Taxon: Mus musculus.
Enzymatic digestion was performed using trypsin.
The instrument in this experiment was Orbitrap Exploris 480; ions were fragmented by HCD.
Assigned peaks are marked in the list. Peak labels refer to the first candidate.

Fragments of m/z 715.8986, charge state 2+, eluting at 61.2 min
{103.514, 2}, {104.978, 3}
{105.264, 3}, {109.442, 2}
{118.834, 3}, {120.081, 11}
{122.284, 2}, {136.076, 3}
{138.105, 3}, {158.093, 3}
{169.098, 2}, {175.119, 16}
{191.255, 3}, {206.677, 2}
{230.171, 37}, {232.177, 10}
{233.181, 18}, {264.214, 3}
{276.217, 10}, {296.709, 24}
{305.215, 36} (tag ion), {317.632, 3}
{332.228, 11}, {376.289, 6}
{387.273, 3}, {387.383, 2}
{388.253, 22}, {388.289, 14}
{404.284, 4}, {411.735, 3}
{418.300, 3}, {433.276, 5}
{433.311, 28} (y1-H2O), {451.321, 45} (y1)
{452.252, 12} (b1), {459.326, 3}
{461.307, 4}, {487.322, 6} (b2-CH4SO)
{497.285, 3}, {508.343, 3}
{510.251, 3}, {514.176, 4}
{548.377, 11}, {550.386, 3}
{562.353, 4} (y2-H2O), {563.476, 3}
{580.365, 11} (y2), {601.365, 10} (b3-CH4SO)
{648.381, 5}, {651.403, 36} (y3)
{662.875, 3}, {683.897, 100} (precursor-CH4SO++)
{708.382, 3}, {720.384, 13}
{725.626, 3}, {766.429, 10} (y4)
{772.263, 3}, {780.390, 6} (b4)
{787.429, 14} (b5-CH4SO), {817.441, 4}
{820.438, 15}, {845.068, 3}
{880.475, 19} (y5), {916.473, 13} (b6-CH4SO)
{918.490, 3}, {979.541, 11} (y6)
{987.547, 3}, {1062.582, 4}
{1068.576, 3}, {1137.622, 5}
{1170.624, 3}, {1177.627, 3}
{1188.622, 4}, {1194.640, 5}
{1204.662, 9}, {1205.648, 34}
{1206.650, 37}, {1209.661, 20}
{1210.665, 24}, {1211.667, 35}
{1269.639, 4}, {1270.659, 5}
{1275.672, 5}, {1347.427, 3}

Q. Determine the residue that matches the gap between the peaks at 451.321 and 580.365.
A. For a gap of 129.044, the match is glutamate (E), with residue mass 129.043.

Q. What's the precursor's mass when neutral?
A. M = (m/z − 1.00728) × 2 = 1429.783 Da.

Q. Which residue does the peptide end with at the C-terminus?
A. Lysine, i.e. K.

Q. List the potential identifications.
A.
  (tmtpro)-M(ox)VNDAEK(tmtpro) (near certain, 99%)

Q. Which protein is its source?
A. Endoplasmic reticulum chaperone BiP (Hspa5, P20029), residues 542 to 548.